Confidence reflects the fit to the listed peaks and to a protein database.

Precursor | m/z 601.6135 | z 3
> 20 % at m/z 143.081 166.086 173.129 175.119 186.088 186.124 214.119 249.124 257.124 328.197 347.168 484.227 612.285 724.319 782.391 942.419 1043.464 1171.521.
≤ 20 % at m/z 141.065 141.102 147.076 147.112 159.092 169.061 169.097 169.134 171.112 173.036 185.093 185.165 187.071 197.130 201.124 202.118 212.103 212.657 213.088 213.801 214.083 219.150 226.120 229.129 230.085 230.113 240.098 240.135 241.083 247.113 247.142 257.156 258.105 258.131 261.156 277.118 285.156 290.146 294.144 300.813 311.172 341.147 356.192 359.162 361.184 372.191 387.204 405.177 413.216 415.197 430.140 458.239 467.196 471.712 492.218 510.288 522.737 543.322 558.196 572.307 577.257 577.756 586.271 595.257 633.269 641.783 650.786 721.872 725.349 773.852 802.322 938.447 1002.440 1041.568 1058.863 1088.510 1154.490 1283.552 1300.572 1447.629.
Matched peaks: 143.081 b2+, 171.112 int GL, 175.119 y1+, 186.088 int AN, 186.124 int NV-CO, 202.118 int QT-CO, 212.103 int QT-H2O, 214.119 int NV, 219.150 int VF-CO, 229.129 a3+, 230.113 int QT, 240.098 b3-NH3+, 247.142 int VF, 249.124 int FE-CO, 257.124 b3+, 277.118 int FE, 285.156 int ANV, 290.146 y2+, 328.197 a4+, 347.168 y3+, 356.192 b4+, 361.184 int NVF, 405.177 int FEQ, 467.196 y4-NH3+, 471.712 y8++, 484.227 y4+, 577.257 y10-H2O++, 577.756 y10-NH3++, 586.271 y10++, 595.257 y5-NH3+, 612.285 y5+, 641.783 y11-H2O++, 650.786 y11++, 724.319 y12++, 773.852 y13++, 782.391 y7+, 942.419 y8+, 1043.464 y9+, 1154.490 y10-NH3+, 1171.521 y10+, 1283.552 y11-NH3+, 1300.572 y11+, 1447.629 y12+
Ranked matches:
1. AANVFEQTC(cam)GLQHGDR 0.99
Precursor mass error: +1.2 ppm; Share of listed intensity explained: 71%; Order not fixed by the main ion series: G10-L11

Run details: Sample species: Rattus norvegicus. Sample details: strain: Sprague-Dawley; material: liver; treatment: none (standard diet alone); dose: 0 mg/kg body weight; medium: standard diet; time: 12 weeks. Protease for the digest: trypsin. Instrument: Q Exactive; fragmentation: HCD.